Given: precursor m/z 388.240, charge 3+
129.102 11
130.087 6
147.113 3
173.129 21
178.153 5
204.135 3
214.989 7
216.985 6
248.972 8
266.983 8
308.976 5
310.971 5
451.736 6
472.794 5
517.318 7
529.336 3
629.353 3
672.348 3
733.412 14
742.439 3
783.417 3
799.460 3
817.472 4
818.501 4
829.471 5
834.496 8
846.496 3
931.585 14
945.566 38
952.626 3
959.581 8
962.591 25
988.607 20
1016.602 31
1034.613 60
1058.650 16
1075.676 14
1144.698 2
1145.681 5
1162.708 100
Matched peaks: 147.113 = y1 +K, 204.135 = y2 +G, 962.591 = y8, 1075.676 = y9 +L, 733.412 = b6, 846.496 = b7 +L, 959.581 = b8 +L, 1016.602 = b9 +G, 129.102 = y1-H2O, 130.087 = y1-NH3, 945.566 = y8-NH3, 1058.650 = y9-NH3, 829.471 = b7-NH3, 173.129 = a2, 818.501 = a7, 931.585 = a8, 988.607 = a9, 1162.708 = p
Candidate: SLGRYRLLGK [high]
Modified residues: none; Bonds covered: 6 of 9; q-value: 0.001; Source protein: Paraneoplastic antigen Ma2 (PNMA2, Q9UL42); Organism: Homo sapiens

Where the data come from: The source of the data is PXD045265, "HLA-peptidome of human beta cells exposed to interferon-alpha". The sample analysed here came from Homo sapiens. Sample details: strain: ECN90 beta-cell line; material: pancreatic beta cells; treatment: interferon-alpha; fraction: even HPLC fractions pool. A protease was not used on the sample before the peptides were measured. Acquisition was done on Q Exactive HF.